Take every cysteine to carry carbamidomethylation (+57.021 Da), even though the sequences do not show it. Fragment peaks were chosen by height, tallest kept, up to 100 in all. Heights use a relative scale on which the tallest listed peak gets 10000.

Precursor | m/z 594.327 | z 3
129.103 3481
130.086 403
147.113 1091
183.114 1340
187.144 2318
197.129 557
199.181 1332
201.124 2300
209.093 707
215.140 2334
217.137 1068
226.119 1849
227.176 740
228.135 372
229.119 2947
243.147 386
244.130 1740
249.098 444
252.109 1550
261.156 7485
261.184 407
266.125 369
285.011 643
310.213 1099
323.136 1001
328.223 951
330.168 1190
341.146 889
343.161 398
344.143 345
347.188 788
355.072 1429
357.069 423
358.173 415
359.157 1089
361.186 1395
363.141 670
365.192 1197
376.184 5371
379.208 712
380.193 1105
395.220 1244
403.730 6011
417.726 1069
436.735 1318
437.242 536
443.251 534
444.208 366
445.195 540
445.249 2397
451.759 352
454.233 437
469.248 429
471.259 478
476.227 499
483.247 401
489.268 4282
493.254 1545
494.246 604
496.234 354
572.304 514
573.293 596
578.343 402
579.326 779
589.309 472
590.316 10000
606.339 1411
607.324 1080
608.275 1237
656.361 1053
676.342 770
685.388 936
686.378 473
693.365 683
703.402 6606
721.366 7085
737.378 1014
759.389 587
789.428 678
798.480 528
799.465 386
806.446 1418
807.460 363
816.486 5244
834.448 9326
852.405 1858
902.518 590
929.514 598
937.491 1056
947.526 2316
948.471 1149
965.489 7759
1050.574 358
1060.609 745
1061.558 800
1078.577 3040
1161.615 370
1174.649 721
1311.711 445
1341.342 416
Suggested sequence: LDLQHNLMLLTLDNK
Posterior probability: 99%
Other possibilities: nothing close
Calculated monoisotopic mass: 1779.9553 Da
Bonds covered: 12 of 14
Source protein: Methyltransferase (FUG_LOCUS202887, A0A4E9DI74)
Measured neutral mass: 1779.959 Da
Peak assignments: y1-H2O (129.103), y1-NH3 (130.086), y1 (147.113), int(LT-CO) (187.144), int(LT-H2O) (197.129), int(LL-CO) (199.181), a2 (201.124), int(LT) (215.140), int(LL) (227.176), int(NL) (228.135), b2 (229.119), y2-H2O (243.147), y2-NH3 (244.130), int(HN) (252.109), y2 (261.156), int(QH) (266.125), int(LLT-H2O) (310.213), int(LLT) (328.223), int(TLD) (330.168), int(LDN) (343.161), y3-H2O (358.173), y3-NH3 (359.157), b6²⁺ (361.186), int(HNL) (365.192), y3 (376.184), int(LQH) (379.208), b7²⁺ (417.726), int(LTLD) (443.251), int(TLDN) (444.208), y4-H2O (471.259), b8²⁺ (483.247), y4 (489.268), int(LQHN) (493.254), int(HNLM) (496.234), y5-H2O (572.304), y5-NH3 (573.293), a5 (579.326), b5-H2O (589.309), y5 (590.316), b5 (607.324), y11²⁺ (656.361), y6-H2O (685.388), y6-NH3 (686.378), a6 (693.365), y6 (703.402), b6 (721.366), y7-H2O (798.480), y7-NH3 (799.465), y7 (816.486), b7 (834.448), y8-H2O (929.514), a8 (937.491), y8 (947.526), b8-NH3 (948.471), b8 (965.489), a9 (1050.574), y9 (1060.609), b9 (1078.577), y10 (1174.649), y11 (1311.711)

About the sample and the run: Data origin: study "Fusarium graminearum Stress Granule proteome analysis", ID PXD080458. Origin (species): Fusarium graminearum. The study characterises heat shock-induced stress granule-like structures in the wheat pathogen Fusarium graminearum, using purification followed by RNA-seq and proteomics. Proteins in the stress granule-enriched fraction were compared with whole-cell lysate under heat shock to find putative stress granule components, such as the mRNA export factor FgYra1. Experimental condition: extract: stress granule-enriched fraction. Proteins were cut into peptides with trypsin. The spectra were recorded on Q Exactive.